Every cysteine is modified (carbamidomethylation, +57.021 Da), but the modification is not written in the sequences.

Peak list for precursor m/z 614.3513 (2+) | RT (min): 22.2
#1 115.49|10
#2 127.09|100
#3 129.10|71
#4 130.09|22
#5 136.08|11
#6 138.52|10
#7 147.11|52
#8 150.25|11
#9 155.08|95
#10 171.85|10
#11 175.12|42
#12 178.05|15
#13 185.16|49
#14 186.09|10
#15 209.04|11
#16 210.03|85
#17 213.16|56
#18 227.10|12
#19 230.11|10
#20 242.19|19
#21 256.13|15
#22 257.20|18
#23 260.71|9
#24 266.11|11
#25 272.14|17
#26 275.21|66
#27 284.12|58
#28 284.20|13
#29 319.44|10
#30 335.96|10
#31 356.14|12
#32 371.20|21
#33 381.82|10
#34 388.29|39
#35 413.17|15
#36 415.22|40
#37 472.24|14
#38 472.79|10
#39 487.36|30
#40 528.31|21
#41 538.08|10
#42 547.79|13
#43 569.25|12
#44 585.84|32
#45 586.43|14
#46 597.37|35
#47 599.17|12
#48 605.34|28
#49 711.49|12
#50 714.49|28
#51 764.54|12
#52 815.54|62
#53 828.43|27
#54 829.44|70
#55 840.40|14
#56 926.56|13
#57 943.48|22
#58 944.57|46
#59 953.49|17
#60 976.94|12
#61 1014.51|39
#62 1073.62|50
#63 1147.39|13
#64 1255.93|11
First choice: GPEETQVVIKK
Certainty: 0.99
Close rivals: none in contention
Precursor error: +0.8 ppm | Cleavages seen: 10 of 10 | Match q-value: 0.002
What each peak is:
#1 115.49|10 n/a
#2 127.09|100 a(2)
#3 129.10|71 y(1)-H2O
#4 130.09|22 y(1)-NH3
#5 136.08|11 n/a
#6 138.52|10 n/a
#7 147.11|52 y(1)
#8 150.25|11 n/a
#9 155.08|95 b(2)
#10 171.85|10 n/a
#11 175.12|42 n/a
#12 178.05|15 n/a
#13 185.16|49 VI-CO internal
#14 186.09|10 n/a
#15 209.04|11 n/a
#16 210.03|85 n/a
#17 213.16|56 VI internal
#18 227.10|12 PE internal
#19 230.11|10 TQ internal
#20 242.19|19 IK internal
#21 256.13|15 a(3)
#22 257.20|18 y(2)-H2O
#23 260.71|9 n/a
#24 266.11|11 b(3)-H2O
#25 272.14|17 n/a
#26 275.21|66 y(2)
#27 284.12|58 b(3)
#28 284.20|13 n/a
#29 319.44|10 n/a
#30 335.96|10 n/a
#31 356.14|12 PEE internal
#32 371.20|21 n/a
#33 381.82|10 n/a
#34 388.29|39 y(3)
#35 413.17|15 b(4)
#36 415.22|40 n/a
#37 472.24|14 n/a
#38 472.79|10 y(8) 2+
#39 487.36|30 y(4)
#40 528.31|21 y(9)-H2O 2+
#41 538.08|10 n/a
#42 547.79|13 n/a
#43 569.25|12 n/a
#44 585.84|32 y(10) 2+
#45 586.43|14 y(5)
#46 597.37|35 n/a
#47 599.17|12 n/a
#48 605.34|28 parent-H2O 2+
#49 711.49|12 n/a
#50 714.49|28 y(6)
#51 764.54|12 n/a
#52 815.54|62 y(7)
#53 828.43|27 n/a
#54 829.44|70 n/a
#55 840.40|14 b(8)
#56 926.56|13 y(8)-H2O
#57 943.48|22 n/a
#58 944.57|46 y(8)
#59 953.49|17 b(9)
#60 976.94|12 n/a
#61 1014.51|39 n/a
#62 1073.62|50 y(9)
#63 1147.39|13 n/a
#64 1255.93|11 n/a

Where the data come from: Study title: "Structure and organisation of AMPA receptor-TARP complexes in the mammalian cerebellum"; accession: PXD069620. The sample was obtained from Sus scrofa domesticus. Sample details: material: cerebellar synaptosome AMPA receptor complexes; treatment: GluA4 nanobody (Nb74) pull-down. Digestion enzyme: trypsin. Instrument: Q Exactive Plus, HCD.